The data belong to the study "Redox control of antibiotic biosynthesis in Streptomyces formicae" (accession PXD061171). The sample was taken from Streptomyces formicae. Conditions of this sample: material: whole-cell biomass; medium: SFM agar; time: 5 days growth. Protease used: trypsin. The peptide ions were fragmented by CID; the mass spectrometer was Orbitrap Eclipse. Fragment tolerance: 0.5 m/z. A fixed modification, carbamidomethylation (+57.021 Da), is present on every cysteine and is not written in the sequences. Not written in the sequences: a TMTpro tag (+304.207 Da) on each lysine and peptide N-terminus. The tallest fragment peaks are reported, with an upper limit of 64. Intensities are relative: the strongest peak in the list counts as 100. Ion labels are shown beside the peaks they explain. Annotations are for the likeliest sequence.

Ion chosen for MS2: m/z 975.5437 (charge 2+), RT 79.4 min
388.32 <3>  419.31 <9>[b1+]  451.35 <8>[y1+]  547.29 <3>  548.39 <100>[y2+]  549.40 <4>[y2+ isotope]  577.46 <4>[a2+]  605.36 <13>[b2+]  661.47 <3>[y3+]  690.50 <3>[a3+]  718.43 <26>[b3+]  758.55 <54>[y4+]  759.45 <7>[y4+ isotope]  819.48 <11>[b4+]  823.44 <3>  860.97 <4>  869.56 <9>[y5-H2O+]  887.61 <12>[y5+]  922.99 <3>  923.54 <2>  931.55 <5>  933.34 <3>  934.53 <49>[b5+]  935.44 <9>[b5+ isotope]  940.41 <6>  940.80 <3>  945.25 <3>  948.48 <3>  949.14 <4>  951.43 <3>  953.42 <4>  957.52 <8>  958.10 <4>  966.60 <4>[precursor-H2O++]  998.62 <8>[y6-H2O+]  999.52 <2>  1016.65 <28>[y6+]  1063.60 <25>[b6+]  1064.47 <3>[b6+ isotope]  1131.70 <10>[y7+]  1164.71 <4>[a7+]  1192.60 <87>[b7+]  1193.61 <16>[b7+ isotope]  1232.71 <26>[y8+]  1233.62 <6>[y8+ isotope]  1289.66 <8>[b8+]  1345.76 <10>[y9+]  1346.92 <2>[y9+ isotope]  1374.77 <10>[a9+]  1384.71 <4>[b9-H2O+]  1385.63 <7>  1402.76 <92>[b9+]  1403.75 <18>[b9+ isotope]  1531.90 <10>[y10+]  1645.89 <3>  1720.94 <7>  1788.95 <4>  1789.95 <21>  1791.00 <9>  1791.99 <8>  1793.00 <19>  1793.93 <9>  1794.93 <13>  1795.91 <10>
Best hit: NWITDEEPLPK
Posterior probability: 0.99
Mods: only the fixed ones
Formula: C77[13C]14H142N16[15N]4O26
Precursor error: -1.4 ppm
Matched intensity: 80%
Bond coverage: 10 of 10
Source protein: Mini-circle protein (KY5_7687c, A0A291QMQ2)
Location: 98-108
Neutral mass: 1949.073 Da